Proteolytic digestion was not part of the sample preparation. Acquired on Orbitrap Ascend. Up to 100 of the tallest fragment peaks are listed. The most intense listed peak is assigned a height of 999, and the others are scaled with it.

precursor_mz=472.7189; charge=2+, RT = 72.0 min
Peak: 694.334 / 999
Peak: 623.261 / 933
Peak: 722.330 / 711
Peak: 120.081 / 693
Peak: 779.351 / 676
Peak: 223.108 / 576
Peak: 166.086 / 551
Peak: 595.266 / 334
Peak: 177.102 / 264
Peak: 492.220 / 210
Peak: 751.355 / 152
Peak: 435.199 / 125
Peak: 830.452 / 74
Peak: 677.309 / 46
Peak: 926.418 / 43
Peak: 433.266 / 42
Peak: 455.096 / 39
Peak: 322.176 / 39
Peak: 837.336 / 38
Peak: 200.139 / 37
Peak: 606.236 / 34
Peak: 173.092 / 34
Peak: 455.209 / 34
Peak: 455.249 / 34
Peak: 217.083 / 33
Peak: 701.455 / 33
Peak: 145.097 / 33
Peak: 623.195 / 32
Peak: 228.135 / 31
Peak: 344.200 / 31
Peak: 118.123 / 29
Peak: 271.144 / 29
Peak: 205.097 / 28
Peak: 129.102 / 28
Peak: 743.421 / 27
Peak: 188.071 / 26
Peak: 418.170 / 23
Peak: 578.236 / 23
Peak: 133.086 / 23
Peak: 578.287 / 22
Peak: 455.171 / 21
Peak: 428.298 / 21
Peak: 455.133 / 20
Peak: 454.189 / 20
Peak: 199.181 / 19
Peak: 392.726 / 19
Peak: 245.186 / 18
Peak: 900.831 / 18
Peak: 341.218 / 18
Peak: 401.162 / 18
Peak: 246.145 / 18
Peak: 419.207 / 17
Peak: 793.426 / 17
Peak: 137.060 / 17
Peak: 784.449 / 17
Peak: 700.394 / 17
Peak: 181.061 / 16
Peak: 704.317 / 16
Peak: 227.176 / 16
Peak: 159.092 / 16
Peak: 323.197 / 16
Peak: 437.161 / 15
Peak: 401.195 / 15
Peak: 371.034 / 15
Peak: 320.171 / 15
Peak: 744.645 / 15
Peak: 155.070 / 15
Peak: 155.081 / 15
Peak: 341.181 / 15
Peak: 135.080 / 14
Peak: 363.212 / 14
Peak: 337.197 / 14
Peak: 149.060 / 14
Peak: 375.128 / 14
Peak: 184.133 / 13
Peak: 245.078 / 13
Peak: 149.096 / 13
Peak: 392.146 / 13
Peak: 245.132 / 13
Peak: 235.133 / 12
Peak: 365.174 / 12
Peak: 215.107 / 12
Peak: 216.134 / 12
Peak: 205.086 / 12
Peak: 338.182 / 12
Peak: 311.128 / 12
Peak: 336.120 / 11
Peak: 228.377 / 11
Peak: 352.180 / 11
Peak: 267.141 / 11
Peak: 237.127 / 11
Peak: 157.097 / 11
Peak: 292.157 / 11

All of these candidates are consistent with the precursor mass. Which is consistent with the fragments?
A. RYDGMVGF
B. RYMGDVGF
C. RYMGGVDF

Best fit: A
Matched b and y ion counts: 9 for A, 7 for B and 3 for C.

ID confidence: 0.99
Interpreted peaks:
y(1)	166.086
y(2)	223.108
y(3)	322.176
b(2)	320.171
b(3)	435.199
b(4)	492.220
b(5)	623.261
b(6)	722.330
b(7)	779.351
y(2)-H2O	205.097
b(3)-NH3	418.170
b(5)-NH3	606.236
b(6)-H2O	704.317
a(5)	595.266
a(6)	694.334
a(7)	751.355
int. VG-CO	129.102
int. VG	157.097
int. YDG	336.120
immonium F	120.081